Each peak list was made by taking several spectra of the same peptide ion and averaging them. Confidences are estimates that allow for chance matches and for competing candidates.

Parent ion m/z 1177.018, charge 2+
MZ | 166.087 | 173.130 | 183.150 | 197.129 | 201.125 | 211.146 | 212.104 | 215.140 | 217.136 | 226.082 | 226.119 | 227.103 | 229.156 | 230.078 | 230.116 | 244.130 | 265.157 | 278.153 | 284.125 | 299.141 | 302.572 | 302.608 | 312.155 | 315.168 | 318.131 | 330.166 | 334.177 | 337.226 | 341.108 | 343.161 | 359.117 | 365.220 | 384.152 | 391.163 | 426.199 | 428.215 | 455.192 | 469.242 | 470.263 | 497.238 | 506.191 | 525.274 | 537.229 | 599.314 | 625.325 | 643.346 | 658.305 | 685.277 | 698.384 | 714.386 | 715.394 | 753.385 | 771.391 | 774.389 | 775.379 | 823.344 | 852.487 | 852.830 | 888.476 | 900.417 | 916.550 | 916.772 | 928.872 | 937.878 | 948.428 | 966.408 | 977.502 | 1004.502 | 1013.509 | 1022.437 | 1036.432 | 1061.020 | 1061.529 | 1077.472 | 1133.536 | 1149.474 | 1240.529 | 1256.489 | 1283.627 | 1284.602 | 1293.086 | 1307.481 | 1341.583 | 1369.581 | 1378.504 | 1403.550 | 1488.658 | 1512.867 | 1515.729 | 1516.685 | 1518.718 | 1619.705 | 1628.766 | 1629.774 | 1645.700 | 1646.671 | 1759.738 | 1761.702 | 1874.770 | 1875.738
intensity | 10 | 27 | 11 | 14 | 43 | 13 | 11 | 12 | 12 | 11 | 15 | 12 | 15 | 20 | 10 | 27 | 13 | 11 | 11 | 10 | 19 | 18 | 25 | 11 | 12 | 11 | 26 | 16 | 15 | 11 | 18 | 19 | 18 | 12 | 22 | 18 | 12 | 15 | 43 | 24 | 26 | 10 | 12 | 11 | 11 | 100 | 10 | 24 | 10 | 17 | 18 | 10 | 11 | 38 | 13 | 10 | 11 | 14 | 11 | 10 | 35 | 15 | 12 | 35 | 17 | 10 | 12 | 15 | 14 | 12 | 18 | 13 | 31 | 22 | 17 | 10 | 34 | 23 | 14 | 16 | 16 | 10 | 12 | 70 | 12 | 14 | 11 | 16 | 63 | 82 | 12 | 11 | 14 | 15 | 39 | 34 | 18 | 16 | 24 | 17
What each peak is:
166.09  y(1)
265.16  y(2)
312.16  int(DLT-H2O)
330.17  int(DLT)
334.18  b(3)
341.11  int(END-H2O)
343.16  int(NDL)
359.12  int(END)
384.15  int(GYY)
391.16  int(FEN)
455.19  int(GYYA)
469.24  a(4)
497.24  b(4)
506.19  int(FEND)
685.28  b(11) 2+
823.34  b(13) 2+
937.88  b(15) 2+
948.43  b(8)
1036.43  b(17)-NH3 2+
1077.47  b(9)
1240.53  b(10)
1341.58  a(11)
1369.58  b(11)
1488.66  a(12)
1516.69  b(12)
1645.70  b(13)
1759.74  b(14)
1874.77  b(15)
Top hit: IGYYAQDHEYEFENDLTVF
Est. probability: 0.99
PTMs: none
Molecular formula: C109H145N23O36
Theoretical neutral mass: 2352.0223 Da
Protein's organism: Escherichia coli
Residues the ladder does not order: I1-Y3, A5-H8, L16-T17

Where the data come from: The sample was obtained from Escherichia coli. Ions fragmented via HCD.